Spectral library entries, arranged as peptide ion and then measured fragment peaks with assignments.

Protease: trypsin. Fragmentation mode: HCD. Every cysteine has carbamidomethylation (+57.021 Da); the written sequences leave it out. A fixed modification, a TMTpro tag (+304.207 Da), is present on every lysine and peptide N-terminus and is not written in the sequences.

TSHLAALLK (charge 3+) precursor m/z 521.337
110.0717 : 80 = Imm-H
120.0812 : 6
136.0759 : 6
157.1337 : 4 = internal LA-CO
175.1192 : 4
185.1287 : 7 = internal LA
199.1808 : 3
230.1705 : 9
251.1029 : 5
256.1658 : 6 = internal LAA
292.6776 : 5
301.1818 : 4
301.6830 : 63
305.2147 : 8 = intact tag
306.6751 : 14 = b3-H2O²⁺
315.1788 : 6
315.6804 : 100 = b3²⁺
358.2251 : 10
371.7209 : 3
372.2225 : 51 = b4²⁺
388.2882 : 4
406.2625 : 11 = b1
407.2419 : 3
407.7412 : 61 = b5²⁺
433.2738 : 4
443.2598 : 27 = b6²⁺
451.3203 : 55 = y1
465.2999 : 4 = a2
475.2842 : 14 = b2-H2O
493.2946 : 58 = b2
564.4046 : 45 = y2
602.3588 : 13 = a3
612.3431 : 6 = b3-H2O
629.3502 : 4
630.3535 : 54 = b3
677.4886 : 16 = y3
748.5257 : 16 = y4
814.4751 : 3 = b5
819.5627 : 13 = y5
881.4510 : 5
Confidence: 0.99

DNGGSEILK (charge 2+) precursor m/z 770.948
157.1694 : 10
175.1191 : 9
230.1705 : 72
232.1771 : 12
233.1805 : 17
305.2147 : 48 = intact tag
376.2519 : 9
388.2882 : 24
420.2418 : 55 = b1
434.2574 : 18
451.3204 : 100 = y1
533.3256 : 12
534.2859 : 20 = b2
564.4047 : 60 = y2
591.3071 : 12 = b3
648.3279 : 17 = b4
677.4887 : 28 = y3
735.3587 : 17 = b5
736.4167 : 12
761.9420 : 14 = precursor-H2O²⁺
762.4330 : 18 = precursor-NH3²⁺
806.5318 : 11 = y4
836.4064 : 14 = a6
846.3932 : 12 = b6-H2O
864.4026 : 78 = b6
893.5624 : 9 = y5
949.4938 : 15 = a7
977.4869 : 66 = b7
1007.6063 : 15 = y7
1090.5703 : 48 = b8
1121.6501 : 28 = y8
1236.6816 : 13
1311.7217 : 17
1362.7399 : 8
1366.7469 : 14
1367.7448 : 17
1379.7454 : 22
1380.7524 : 49
1383.7561 : 46
1384.7628 : 94
Confidence: 0.99

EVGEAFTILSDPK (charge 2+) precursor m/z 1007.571
155.1178 : 3
169.0974 : 7
175.1195 : 5
182.1291 : 8
183.1130 : 12
200.1396 : 15
228.1343 : 4
230.1706 : 13
232.1776 : 3
233.1806 : 6
240.1346 : 6
246.1564 : 4
305.2145 : 10 = intact tag
388.2876 : 6
406.2620 : 3 = a1
418.2983 : 5
434.2570 : 19 = b1
451.3206 : 11 = y1
533.3252 : 11 = b2
548.3732 : 100 = y2
549.3390 : 3
590.3474 : 4 = b3
663.3997 : 5 = y3
691.3953 : 3 = a4
719.3900 : 14 = b4
750.4331 : 6 = y4
790.4272 : 13 = b5
826.4534 : 3
863.5139 : 5 = y5
937.4953 : 12 = b6
1020.5330 : 7 = b7-H2O
1038.5431 : 11 = b7
1133.6191 : 6 = b8-H2O
1151.6288 : 7 = b8
1264.7189 : 6 = b9
1396.7845 : 5
1397.2814 : 11
1466.7668 : 14 = b11
1856.9917 : 3
1859.0001 : 3
Confidence: 0.99

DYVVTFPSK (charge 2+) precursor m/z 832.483
110.0717 : 20
120.0812 : 22 = Imm-F
136.0759 : 14 = Imm-Y
156.0771 : 7
219.1493 : 11
230.1705 : 32
232.1772 : 8
233.1806 : 11
235.1192 : 11
253.1296 : 12
279.0981 : 5
305.2147 : 26 = intact tag
323.2250 : 12
388.2882 : 11
420.2418 : 46 = b1
451.3206 : 34 = y1
505.3311 : 7
508.3413 : 14
538.3530 : 6 = y2
555.3091 : 9 = a2
583.3054 : 40 = b2
585.3638 : 17
635.4053 : 100 = y3
654.3784 : 15 = a3
655.4127 : 8
682.3740 : 62 = b3
726.4492 : 9
781.4420 : 43 = b4
782.4760 : 28 = y4
864.4791 : 25 = b5-H2O
882.4899 : 31 = b5
883.5220 : 24 = y5
982.5910 : 16 = y6
1001.5641 : 6 = a6
1011.5459 : 19 = b6-H2O
1029.5590 : 14 = b6
1502.8247 : 6
1503.8145 : 8
1506.8333 : 15
1508.8370 : 12
Confidence: 0.99

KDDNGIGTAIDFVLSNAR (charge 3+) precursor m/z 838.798
110.0717 : 18
120.0811 : 18 = Imm-F
156.0769 : 25
175.1192 : 24 = y1
230.1704 : 33
233.1806 : 11
235.1189 : 19
253.1296 : 33
305.2145 : 16 = intact tag
323.2251 : 17
426.7758 : 22 = b2²⁺
447.2306 : 16 = y4
451.3204 : 23
484.2892 : 39 = b3²⁺
541.3116 : 12 = b4²⁺
560.3151 : 17 = y5
569.8215 : 42 = b5²⁺
612.3657 : 29
626.3636 : 31 = b6²⁺
654.8741 : 16 = b7²⁺
705.3981 : 16 = b8²⁺
740.9175 : 18 = b9²⁺
790.9366 : 11
791.4396 : 16
806.4520 : 100 = y7
822.9372 : 13
823.4379 : 19
833.1252 : 17 = precursor-NH3³⁺
854.9723 : 35 = b11²⁺
921.4792 : 36 = y8
928.5068 : 11 = b12²⁺
1034.5653 : 21 = y9
1105.5997 : 26 = y10
1171.1233 : 16
1177.6284 : 35
1206.6421 : 14 = y11
1263.6697 : 59 = y12
1433.7731 : 15 = y14
1547.8192 : 36 = y15
1662.8478 : 17 = y16
Confidence: 0.99